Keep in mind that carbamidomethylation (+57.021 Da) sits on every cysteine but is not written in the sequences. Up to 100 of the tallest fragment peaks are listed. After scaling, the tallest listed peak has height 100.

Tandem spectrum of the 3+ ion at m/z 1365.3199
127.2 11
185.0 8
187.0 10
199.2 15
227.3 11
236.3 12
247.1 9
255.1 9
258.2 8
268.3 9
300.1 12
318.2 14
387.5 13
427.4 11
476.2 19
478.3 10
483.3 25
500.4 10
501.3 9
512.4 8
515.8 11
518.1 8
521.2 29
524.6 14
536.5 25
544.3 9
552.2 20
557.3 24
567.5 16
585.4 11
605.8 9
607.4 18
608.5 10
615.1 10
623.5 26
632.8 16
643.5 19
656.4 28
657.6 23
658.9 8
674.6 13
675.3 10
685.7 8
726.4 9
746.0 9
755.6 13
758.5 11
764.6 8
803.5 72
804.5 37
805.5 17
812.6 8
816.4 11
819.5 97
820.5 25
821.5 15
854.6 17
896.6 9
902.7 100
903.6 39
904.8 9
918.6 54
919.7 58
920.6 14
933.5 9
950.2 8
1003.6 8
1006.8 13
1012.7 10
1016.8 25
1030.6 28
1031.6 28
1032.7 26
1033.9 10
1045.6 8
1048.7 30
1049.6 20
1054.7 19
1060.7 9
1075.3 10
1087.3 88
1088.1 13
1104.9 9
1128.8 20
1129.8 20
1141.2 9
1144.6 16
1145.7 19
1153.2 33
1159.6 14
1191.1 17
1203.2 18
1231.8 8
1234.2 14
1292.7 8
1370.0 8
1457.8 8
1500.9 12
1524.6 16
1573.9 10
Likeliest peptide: TTDVTGVCTLPEGTEMVMPGDNVTMDVVLIVPVAM[+15.9949]EEK [90%]
Monoisotopic mass: 4092.9325 Da; Bond coverage: 11 of 37; Neutral mass: 4092.938 Da; Residues whose order the peaks leave open: T1-D3, V4-V7, C8-L10, E12-V23, T24-M25, D26-L29, P32-V33, M35-K38
Ions assigned: b2-H2O (185.0), y2-H2O (258.2), b3 (318.2), b5-H2O (500.4), y4 (552.2), b6-H2O (557.3), y5 (623.5), b7-H2O (656.4), b7 (674.6), b8-H2O (816.4), y7 (819.5), y7 isotope (820.5), y8 (918.6), y9 (1031.6), b10 (1048.7), b10 isotope (1049.6), y10 or b22-H2O++ (1144.6), b11 (1145.7), b23++ (1203.2), y13 (1457.8)

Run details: Origin (species): Methylorubrum extorquens PA1. Experimental condition: strain: PA1; material: bacterial cells. Digested with trypsin. Acquired on Orbitrap Fusion with HCD. The fragment scans are low resolution (about ±0.5 m/z).